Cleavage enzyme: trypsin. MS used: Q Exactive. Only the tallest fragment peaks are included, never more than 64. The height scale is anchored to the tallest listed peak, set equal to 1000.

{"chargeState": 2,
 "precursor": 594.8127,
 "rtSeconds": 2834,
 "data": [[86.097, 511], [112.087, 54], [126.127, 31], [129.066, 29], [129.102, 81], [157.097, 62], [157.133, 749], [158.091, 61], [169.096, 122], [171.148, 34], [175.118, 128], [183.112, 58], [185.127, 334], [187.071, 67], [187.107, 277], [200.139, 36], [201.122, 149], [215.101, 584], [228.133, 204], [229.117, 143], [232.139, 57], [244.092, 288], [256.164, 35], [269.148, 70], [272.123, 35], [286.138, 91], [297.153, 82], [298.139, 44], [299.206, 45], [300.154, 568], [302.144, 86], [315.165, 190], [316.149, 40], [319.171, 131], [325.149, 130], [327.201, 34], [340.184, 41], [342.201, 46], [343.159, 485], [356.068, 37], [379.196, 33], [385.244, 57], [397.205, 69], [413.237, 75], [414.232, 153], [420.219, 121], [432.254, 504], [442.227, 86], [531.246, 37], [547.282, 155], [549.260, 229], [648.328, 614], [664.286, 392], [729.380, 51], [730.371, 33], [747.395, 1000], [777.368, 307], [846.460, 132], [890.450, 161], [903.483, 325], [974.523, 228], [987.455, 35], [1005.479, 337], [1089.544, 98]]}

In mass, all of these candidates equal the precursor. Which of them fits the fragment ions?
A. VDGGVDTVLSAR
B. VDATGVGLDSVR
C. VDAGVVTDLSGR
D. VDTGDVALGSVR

Option C. Matched b and y ions by option: 5 for A, 6 for B, 15 for C and 5 for D.

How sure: 99%
Assignments: 747.40 [y7], 648.33 [y6], 215.10 [b2], 86.10 [imm(L/I)], 432.25 [y4], 343.16 [b4], 903.48 [y9], 244.09 [int(DAG)], 187.11 [a2], 974.52 [y10], 228.13 [int(AGV)], 315.17 [a4], 547.28 [y5], 414.23 [a5], 201.12 [int(VT)], 229.12 [int(DL)], 846.46 [y8], 319.17 [y3], 325.15 [b4-18], 175.12 [y1], 1089.54 [y11], 286.14 [b3], 442.23 [b5], 302.14 [y3-17], 129.10 [int(GV-28)], 187.07 [int(DA)], 157.10 [int(GV)], 158.09 [y1-17], 183.11 [int(VT-18)], 232.14 [y2], 112.09 [imm(R-17)], 729.38 [y7-18], 298.14 [int(VTD-18)], 316.15 [int(VTD)], 256.16 [int(GVV)], 327.20 [int(AGVV)], 730.37 [y7-17], 129.07 [int(AG)]
Probable second peptide in the scan: AIDLIDETGSR (2+), giving 185.13 [b2], 300.15 [b3], 413.24 [b4], 420.22 [y4], 549.26 [y5], 664.29 [y6], 777.37 [y7], 890.45 [y8], 1005.48 [y9]